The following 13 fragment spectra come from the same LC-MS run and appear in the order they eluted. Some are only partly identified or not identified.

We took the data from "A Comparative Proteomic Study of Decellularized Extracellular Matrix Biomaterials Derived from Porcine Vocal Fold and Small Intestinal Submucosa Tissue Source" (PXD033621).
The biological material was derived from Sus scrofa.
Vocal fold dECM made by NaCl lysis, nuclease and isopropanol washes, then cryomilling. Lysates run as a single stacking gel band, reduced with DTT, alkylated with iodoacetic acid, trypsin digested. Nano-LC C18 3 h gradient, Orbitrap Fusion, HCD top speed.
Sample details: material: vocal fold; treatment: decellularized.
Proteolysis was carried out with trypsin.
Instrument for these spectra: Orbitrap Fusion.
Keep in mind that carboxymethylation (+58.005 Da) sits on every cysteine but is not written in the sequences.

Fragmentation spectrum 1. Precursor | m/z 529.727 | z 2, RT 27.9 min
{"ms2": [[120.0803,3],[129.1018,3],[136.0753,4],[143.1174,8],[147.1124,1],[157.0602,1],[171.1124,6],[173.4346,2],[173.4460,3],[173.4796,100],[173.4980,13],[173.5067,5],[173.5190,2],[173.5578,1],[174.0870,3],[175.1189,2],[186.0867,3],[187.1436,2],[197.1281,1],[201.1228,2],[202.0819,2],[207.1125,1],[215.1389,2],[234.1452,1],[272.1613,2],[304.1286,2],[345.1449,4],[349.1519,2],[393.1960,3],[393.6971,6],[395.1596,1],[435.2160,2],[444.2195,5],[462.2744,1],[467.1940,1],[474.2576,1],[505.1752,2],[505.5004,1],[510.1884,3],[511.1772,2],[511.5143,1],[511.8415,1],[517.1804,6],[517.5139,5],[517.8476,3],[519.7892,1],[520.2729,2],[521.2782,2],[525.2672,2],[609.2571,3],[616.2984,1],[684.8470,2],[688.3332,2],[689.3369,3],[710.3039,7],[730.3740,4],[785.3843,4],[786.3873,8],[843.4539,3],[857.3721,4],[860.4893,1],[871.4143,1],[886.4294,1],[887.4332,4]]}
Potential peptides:
1. NSFTVDCSK, probable, 90%
Fragment annotation: 710.3039 is y6, 857.3721 is y7, 129.1018 is y1-H2O, 510.1884 is y4, 120.0803 is imm(F), 174.0870 is a2, 609.2571 is y5, 202.0819 is b2, 349.1519 is b3, 147.1124 is y1, 395.1596 is y3, 234.1452 is y2

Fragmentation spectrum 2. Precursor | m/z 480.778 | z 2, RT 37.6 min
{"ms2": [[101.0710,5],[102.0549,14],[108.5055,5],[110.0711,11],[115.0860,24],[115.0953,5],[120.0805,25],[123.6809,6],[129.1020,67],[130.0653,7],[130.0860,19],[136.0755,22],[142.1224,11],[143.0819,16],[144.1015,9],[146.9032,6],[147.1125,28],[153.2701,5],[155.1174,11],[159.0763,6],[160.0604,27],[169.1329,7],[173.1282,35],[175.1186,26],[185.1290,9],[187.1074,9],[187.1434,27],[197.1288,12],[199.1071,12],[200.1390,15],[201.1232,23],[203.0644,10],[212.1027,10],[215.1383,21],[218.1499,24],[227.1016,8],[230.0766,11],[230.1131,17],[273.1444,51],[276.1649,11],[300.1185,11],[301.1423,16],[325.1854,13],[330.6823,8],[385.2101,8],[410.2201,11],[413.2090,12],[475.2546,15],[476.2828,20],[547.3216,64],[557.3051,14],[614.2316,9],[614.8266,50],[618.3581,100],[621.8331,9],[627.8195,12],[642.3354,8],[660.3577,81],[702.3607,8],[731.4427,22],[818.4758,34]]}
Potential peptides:
1. AASLAASLTR, confident, 99%
Fragment annotation: 618.3581 is y6, 547.3216 is y5, 818.4758 is y8, 175.1186 is y1, 115.0860 is a2, 731.4427 is y7, 476.2828 is y4, 230.1131 is b3, 143.0819 is b2, 325.1854 is b4-H2O, 276.1649 is y2, 212.1027 is b3-H2O

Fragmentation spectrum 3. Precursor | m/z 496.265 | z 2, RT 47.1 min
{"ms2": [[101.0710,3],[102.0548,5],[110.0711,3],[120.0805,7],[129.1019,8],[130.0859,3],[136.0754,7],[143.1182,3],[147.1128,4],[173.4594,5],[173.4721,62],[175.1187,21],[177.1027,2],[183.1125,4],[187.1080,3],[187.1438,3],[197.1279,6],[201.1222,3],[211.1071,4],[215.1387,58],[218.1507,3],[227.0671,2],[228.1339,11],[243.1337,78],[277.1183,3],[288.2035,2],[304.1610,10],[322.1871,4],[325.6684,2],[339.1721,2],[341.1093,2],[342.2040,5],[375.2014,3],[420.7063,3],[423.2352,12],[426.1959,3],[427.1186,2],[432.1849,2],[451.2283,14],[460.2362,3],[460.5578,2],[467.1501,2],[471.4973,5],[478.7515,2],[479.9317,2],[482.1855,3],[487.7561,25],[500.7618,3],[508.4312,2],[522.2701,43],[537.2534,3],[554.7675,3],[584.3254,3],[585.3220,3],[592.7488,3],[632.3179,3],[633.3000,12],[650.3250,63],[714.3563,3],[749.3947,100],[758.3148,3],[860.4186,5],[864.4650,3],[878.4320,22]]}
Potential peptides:
1. LEVQAFER, confident, 99%
Fragment annotation: 749.3947 is y6, 243.1337 is b2, 650.3250 is y5, 215.1387 is a2, 522.2701 is y4, 487.7561 is precursor-NH3 2+, 878.4320 is y7, 175.1187 is y1, 451.2283 is y3, 633.3000 is y5-NH3, 228.1339 is internal-VQ, 304.1610 is y2, 120.0805 is imm(F), 102.0548 is imm(E), 342.2040 is b3, 860.4186 is y7-H2O, 632.3179 is y5-H2O, 101.0710 is imm(Q), 375.2014 is y6 2+, 277.1183 is internal-FE, 325.6684 is y5 2+

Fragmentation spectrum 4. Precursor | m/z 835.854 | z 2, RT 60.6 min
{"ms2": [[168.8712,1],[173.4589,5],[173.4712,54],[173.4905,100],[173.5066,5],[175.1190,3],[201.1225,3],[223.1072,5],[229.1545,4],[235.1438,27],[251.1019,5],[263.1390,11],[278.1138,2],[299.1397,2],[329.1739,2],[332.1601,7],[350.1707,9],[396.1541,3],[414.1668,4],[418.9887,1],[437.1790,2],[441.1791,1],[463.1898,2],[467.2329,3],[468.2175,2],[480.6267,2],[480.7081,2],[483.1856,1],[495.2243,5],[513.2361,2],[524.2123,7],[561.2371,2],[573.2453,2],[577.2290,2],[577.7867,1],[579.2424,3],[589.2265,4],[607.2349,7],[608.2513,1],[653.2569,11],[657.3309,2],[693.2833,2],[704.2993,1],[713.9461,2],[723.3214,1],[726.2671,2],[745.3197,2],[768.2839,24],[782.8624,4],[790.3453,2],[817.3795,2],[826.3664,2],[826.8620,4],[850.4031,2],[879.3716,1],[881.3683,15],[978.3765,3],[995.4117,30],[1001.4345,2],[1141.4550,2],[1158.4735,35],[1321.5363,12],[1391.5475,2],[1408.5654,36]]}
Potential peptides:
1. VYSYYNLDESCTR, confident, 99%
Fragment annotation: 1408.5654 is y11, 1158.4735 is y9, 995.4117 is y8, 235.1438 is a2, 768.2839 is y6, 881.3683 is y7, 1321.5363 is y10, 263.1390 is b2, 653.2569 is y5, 350.1707 is b3, 332.1601 is b3-H2O, 524.2123 is y4, 495.2243 is b4-H2O, 223.1072 is internal-YS-CO, 251.1019 is internal-YS, 414.1668 is internal-YSY, 396.1541 is internal-YSY-H2O, 978.3765 is y8-NH3, 175.1190 is y1, 278.1138 is internal-YN, 437.1790 is y3, 1391.5475 is y11-NH3, 1141.4550 is y9-NH3, 513.2361 is b4, 577.2290 is internal-YSYY, 790.3453 is b6, 1001.4345 is b8-NH3, 441.1791 is internal-YYN

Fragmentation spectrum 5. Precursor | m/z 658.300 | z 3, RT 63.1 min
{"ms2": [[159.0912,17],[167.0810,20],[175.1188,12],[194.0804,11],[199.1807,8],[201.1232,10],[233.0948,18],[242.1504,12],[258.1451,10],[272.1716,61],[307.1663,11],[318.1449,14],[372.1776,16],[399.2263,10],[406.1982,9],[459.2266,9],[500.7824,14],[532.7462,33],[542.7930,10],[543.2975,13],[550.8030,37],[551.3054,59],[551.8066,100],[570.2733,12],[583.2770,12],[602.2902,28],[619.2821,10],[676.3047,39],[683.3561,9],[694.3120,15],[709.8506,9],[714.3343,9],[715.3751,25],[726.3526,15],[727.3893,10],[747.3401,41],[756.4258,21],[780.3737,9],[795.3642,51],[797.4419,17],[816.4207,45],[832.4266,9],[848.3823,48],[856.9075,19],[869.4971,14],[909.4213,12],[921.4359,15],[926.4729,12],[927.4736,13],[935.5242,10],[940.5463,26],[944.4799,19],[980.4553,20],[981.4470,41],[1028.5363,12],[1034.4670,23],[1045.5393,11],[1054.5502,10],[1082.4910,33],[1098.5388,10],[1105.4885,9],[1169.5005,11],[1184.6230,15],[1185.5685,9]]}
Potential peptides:
1. MEGDLNEMEIQLGHSNR, probable, 90%
Fragment annotation: 848.3823 is y15-NH3 2+, 856.9075 is y15 2+, 233.0948 is a2, 921.4359 is y16 2+, 570.2733 is y5, 175.1188 is y1, 714.3343 is y12 2+, 683.3561 is y6
Probable co-eluting peptide: FSTWTNEEFR, charge 2, m/z 658.80; its peaks: 694.3120 is y5, 795.3642 is y6, 981.4470 is y7, 1082.4910 is y8

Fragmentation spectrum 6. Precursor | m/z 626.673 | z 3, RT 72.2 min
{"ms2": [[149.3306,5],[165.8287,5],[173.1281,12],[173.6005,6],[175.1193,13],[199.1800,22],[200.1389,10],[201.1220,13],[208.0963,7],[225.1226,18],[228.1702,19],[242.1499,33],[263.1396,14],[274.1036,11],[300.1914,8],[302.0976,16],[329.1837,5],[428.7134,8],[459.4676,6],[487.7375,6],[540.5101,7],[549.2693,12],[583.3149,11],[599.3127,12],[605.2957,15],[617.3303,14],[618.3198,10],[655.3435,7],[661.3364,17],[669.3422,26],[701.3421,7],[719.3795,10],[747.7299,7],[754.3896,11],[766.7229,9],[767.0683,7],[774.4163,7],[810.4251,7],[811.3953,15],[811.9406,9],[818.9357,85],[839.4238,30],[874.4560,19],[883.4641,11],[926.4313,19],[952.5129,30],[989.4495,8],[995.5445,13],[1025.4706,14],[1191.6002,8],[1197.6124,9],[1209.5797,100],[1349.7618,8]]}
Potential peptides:
1. LQSLVKPSVDYVCQLK, probable, 90%
Fragment annotation: 1209.5797 is y10, 818.9357 is y14 2+, 242.1499 is b2, 669.3422 is y11 2+, 228.1702 is internal-VK, 874.4560 is y15-NH3 2+, 926.4313 is y7, 225.1226 is b2-NH3, 605.2957 is y10 2+, 811.3953 is y6, 263.1396 is internal-YV, 201.1220 is internal-SL, 549.2693 is y4, 173.1281 is internal-SL-CO, 300.1914 is internal-SLV, 810.4251 is y14-NH3 2+, 329.1837 is b3

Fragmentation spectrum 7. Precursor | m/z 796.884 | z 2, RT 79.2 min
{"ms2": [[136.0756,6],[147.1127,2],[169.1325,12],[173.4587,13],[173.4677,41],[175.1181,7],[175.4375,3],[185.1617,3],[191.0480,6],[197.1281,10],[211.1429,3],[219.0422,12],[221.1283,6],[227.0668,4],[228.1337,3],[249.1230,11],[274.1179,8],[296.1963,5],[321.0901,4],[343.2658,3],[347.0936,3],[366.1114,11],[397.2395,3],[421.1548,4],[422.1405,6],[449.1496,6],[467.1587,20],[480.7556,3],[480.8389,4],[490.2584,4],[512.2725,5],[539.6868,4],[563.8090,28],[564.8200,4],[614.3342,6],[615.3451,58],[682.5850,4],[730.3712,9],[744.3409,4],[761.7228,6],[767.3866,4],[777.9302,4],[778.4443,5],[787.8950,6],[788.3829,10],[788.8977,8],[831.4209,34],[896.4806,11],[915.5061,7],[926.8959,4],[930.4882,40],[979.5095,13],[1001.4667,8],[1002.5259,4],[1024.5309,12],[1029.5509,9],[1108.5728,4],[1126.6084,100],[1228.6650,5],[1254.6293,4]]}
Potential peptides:
1. GCFTPVVTDPITER, confident, 99%
Fragment annotation: 1126.6084 is y10, 615.3451 is y5, 930.4882 is y8, 831.4209 is y7, 563.8090 is y10 2+, 467.1587 is b4, 219.0422 is b2, 169.1325 is internal-PV-CO, 366.1114 is b3, 249.1230 is internal-FT, 197.1281 is internal-PV, 1029.5509 is y9, 730.3712 is y6, 175.1181 is y1, 221.1283 is internal-FT-CO, 614.3342 is y11 2+, 191.0480 is a2, 449.1496 is b4-H2O, 296.1963 is internal-PVV, 512.2725 is internal-PVVTD, 744.3409 is b7-H2O, 211.1429 is internal-PI

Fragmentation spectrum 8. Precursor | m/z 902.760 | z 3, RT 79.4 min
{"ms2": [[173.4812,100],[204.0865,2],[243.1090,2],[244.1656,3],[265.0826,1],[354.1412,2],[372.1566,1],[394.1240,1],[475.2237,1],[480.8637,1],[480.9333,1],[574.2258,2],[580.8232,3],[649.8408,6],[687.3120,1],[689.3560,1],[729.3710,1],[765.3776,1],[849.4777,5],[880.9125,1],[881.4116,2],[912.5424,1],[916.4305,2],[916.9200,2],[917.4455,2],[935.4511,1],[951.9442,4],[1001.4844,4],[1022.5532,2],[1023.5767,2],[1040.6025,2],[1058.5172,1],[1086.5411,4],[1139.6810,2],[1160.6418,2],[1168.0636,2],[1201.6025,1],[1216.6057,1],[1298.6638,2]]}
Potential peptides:
1. EGGQYGLVAACAAGGQGHAMIVEAYPK, probable, 90%
Fragment annotation: 951.9442 is y19 2+, 1086.5411 is y22 2+, 1001.4844 is y20 2+, 244.1656 is y2, 354.1412 is b4-H2O, 574.2258 is b6-H2O, 881.4116 is y17 2+ isotope, 1168.0636 is y23 2+, 916.4305 is y18 2+, 689.3560 is y6-NH3, 880.9125 is y17 2+, 729.3710 is y14 2+, 687.3120 is b7-H2O, 372.1566 is b4

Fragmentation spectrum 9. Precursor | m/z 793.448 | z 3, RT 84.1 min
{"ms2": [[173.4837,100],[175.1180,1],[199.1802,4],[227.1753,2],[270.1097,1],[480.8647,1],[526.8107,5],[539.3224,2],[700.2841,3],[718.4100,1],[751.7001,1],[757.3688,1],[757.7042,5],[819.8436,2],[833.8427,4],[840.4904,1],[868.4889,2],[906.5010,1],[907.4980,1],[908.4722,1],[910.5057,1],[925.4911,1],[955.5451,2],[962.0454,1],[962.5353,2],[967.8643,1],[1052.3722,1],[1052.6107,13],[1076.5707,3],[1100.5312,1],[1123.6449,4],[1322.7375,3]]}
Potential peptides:
1. LLTESVNSVIAQAPPAAQEALKK, probable, 90%
Fragment annotation: 1052.6107 is y10, 526.8107 is y10 2+, 199.1802 is a2, 1123.6449 is y11, 1076.5707 is y21 2+, 1322.7375 is y13, 955.5451 is y9, 227.1753 is b2, 868.4889 is y17 2+, 925.4911 is b9-H2O, 840.4904 is y8-H2O, 718.4100 is y14 2+

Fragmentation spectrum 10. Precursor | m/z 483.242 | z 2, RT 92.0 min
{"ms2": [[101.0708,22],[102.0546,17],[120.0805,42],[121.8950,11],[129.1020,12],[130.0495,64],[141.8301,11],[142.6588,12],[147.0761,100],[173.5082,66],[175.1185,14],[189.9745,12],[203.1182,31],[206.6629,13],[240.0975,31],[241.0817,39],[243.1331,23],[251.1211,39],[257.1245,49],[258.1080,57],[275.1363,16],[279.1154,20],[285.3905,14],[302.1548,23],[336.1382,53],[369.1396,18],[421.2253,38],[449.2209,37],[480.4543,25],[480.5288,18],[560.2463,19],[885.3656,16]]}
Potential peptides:
1. FMGLLEQQ, confident, 99%
Fragment annotation: 147.0761 is y1, 130.0495 is y1-NH3, 258.1080 is y2-NH3, 336.1382 is b3, 257.1245 is y2-H2O, 120.0805 is imm(F), 251.1211 is a2, 421.2253 is a4, 449.2209 is b4, 243.1331 is internal-LE, 302.1548 is internal-MGL, 101.0708 is imm(Q), 279.1154 is b2, 102.0546 is imm(E), 275.1363 is y2

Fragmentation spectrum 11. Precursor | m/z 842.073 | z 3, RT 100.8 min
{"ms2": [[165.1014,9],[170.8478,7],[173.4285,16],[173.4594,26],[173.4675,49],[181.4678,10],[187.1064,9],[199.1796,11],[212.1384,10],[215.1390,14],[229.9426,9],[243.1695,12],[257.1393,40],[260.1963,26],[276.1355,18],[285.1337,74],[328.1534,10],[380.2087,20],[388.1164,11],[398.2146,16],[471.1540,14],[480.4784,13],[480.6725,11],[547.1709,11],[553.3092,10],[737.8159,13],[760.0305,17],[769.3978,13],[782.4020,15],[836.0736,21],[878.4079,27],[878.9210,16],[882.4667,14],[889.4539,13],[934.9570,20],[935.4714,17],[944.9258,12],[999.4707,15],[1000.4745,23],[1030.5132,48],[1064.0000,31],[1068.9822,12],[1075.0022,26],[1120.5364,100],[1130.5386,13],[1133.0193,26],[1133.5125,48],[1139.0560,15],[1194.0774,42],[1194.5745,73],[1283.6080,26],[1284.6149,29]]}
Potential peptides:
1. HFLEELLTTQCDRFSQEEIK, probable, 90%
Fragment annotation: 1120.5364 is y18 2+, 285.1337 is b2, 1194.5745 is y19 2+ isotope, 1133.5125 is b18 2+ isotope, 1194.0774 is y19 2+, 257.1393 is a2, 1064.0000 is y17 2+, 878.4079 is y14 2+, 1133.0193 is b18 2+, 260.1963 is y2, 836.0736 is precursor-H2O 3+, 380.2087 is b3-H2O, 934.9570 is y15 2+, 398.2146 is b3, 999.4707 is y16 2+, 215.1390 is internal-LT, 882.4667 is b7, 769.3978 is b6, 243.1695 is y2-NH3

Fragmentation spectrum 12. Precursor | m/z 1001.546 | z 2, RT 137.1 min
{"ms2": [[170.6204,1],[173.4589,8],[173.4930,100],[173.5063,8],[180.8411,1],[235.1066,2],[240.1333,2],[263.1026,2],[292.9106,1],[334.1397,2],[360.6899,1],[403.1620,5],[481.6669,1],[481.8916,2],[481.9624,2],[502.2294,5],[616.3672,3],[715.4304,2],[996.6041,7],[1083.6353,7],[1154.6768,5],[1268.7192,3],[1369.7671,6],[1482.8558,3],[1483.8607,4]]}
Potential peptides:
1. DFASVLTNASPLAVNLLEK, confident, 99%
Fragment annotation: 996.6041 is y9, 1083.6353 is y10, 1369.7671 is y13, 403.1620 is b4-H2O, 1154.6768 is y11, 502.2294 is b5-H2O, 1483.8607 is y14 isotope, 1482.8558 is y14, 1268.7192 is y12, 616.3672 is y5, 235.1066 is a2, 334.1397 is b3, 263.1026 is b2, 715.4304 is y6

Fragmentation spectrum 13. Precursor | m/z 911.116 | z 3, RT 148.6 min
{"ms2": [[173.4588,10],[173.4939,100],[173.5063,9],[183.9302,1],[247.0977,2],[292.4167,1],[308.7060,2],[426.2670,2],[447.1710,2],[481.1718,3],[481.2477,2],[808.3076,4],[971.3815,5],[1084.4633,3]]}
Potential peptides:
1. LALQPAFPEGSLFYLLYGDECAQK, possible, 60%
Fragment annotation: 971.3815 is y8, 808.3076 is y7, 1084.4633 is y9, 426.2670 is b4